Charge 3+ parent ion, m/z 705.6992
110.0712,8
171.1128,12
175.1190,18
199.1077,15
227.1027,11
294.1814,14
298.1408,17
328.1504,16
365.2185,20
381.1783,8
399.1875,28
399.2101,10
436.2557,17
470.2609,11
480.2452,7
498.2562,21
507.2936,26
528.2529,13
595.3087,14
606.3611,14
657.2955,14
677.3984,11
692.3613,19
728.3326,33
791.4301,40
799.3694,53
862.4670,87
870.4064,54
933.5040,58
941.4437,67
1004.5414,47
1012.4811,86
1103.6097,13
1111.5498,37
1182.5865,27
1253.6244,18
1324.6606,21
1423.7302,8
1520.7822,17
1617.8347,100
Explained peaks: {"immonium H": 110.0712, "a2": 171.1128, "y1": 175.1190, "b2": 199.1077, "int PE": 227.1027, "int VPP": 294.1814, "int PEA": 298.1408, "b3": 328.1504, "int AVPP": 365.2185, "b4-H2O": 381.1783, "b4": 399.1875, "y3": 399.2101, "int PPVAA": 436.2557, "a5": 470.2609, "b5-H2O": 480.2452, "b5": 498.2562, "int PPVAAA": 507.2936, "y4": 528.2529, "b6": 595.3087, "y5": 657.2955, "b7": 692.3613, "y6": 728.3326, "b8": 791.4301, "y7": 799.3694, "b9": 862.4670, "y8": 870.4064, "b10": 933.5040, "y9": 941.4437, "b11": 1004.5414, "y10": 1012.4811, "b12": 1103.6097, "y11": 1111.5498, "y12": 1182.5865, "y13": 1253.6244, "y14": 1324.6606, "y15": 1423.7302, "y16": 1520.7822, "y17": 1617.8347}
Candidates, best first:
1. TPEAVPPVAAAVAAAAAEESHR [0.90]
2. PTEAVPPVAAAVAAAAAEESHR [0.10]
Mods: none | Formula: C91H147N27O31 | Precursor error: +0.1 ppm | Residues whose order the peaks leave open: T1-P2, S20-H21

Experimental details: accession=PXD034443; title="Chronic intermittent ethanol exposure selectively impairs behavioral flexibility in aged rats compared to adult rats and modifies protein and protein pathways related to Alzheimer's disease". The sample derives from Rattus norvegicus. Experimental condition: material: hippocampus; time: young adult (8 weeks old at start); tmt mix: ethanol gavage and water gavage rats; fraction: 11. Digested with trypsin. Acquisition instrument: Q Exactive HF.